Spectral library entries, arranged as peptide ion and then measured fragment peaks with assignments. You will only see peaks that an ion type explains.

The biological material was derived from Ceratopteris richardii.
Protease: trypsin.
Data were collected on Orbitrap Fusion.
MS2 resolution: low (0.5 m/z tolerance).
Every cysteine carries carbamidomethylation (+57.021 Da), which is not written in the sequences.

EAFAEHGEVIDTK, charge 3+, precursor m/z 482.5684
248.1,11 (y2)
330.0,20 (b3-H2O)
363.1,3 (y3)
401.1,24 (b4-H2O)
402.1,7 (b4-H2O 13C)
415.9,45 (y11³⁺)
427.0,11 (b8-H2O²⁺)
449.7,24 (y8²⁺)
476.2,9 (y4)
505.2,9 (y9-H2O²⁺)
514.2,86 (y9²⁺)
549.7,100 (y10²⁺)
575.2,7 (y5)
576.2,2 (y5 13C)
599.7,8 (b11²⁺)
623.3,24 (y11²⁺)
659.0,2 (y12²⁺)
P(correct): 0.99

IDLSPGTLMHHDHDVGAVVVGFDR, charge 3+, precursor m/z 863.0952
494.2,5 (y4)
593.2,9 (y5)
636.1,9 (y12²⁺)
720.7,28 (y20³⁺)
749.7,29 (y21³⁺)
761.8,6 (y14²⁺)
787.4,30 (y22³⁺)
791.4,6 (y7)
830.5,5 (y15²⁺)
896.2,9 (y16²⁺)
899.0,6 (b17²⁺)
919.5,10 (y9)
920.4,6 (y9 13C)
952.6,9 (y17²⁺)
1018.5,9 (y10)
1031.5,10 (y19²⁺)
1080.3,100 (y20²⁺)
1123.6,15 (y21²⁺)
1133.6,8 (y11)
1180.3,10 (y22²⁺)
P(correct): 0.99

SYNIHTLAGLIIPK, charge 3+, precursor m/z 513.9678
223.1,21 (a2)
244.1,4 (y2)
251.1,10 (b2)
415.3,8 (b7²⁺)
450.8,10 (b8²⁺)
470.3,11 (y4)
471.3,4 (y4 13C)
588.6,11 (y11²⁺)
640.3,15 (y6)
641.4,6 (y6 13C)
645.6,100 (y12²⁺)
711.4,19 (y7)
712.5,8 (y7 13C)
829.4,3 (b7)
P(correct): 0.99

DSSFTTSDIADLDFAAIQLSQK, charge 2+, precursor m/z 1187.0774
475.4,9 (y4)
603.4,24 (y5)
716.4,28 (y6)
787.6,25 (y7)
841.3,10 (b8)
858.5,34 (y8)
936.3,16 (b9-H2O)
1005.5,36 (y9)
1006.6,27 (y9 13C)
1025.4,20 (b10)
1026.3,12 (b10 13C)
1086.3,16 (y20²⁺)
1120.6,62 (y10)
1121.6,33 (y10 13C)
1122.5,38 (b11-H2O)
1235.6,21 (b12-H2O)
1236.5,12 (b12-H2O 13C)
1253.6,17 (b12)
1348.7,49 (y12)
1349.6,35 (y12 13C)
1419.7,100 (y13)
1420.8,40 (y13 13C)
1515.6,19 (b14)
1586.7,23 (b15)
1647.9,16 (y15)
1648.7,12 (y15 13C)
1657.8,26 (b16)
1734.9,16 (y16)
1735.8,14 (y16 13C)
1770.8,27 (b17)
1771.8,25 (b17 13C)
P(correct): 0.99

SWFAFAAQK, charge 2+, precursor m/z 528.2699
246.1,14 (a2)
274.1,49 (b2)
275.2,12 (y2)
346.2,7 (y3)
417.3,10 (y4)
421.2,17 (b3)
422.2,5 (b3 13C)
492.3,12 (b4)
564.4,20 (y5)
565.3,7 (y5 13C)
618.3,6 (y6-NH3)
635.4,28 (y6)
682.3,4 (a6)
692.3,5 (b6-H2O)
710.4,5 (b6)
782.4,100 (y7)
783.4,62 (y7 13C)
909.3,7 (b8)
910.4,5 (b8 13C)
P(correct): 0.99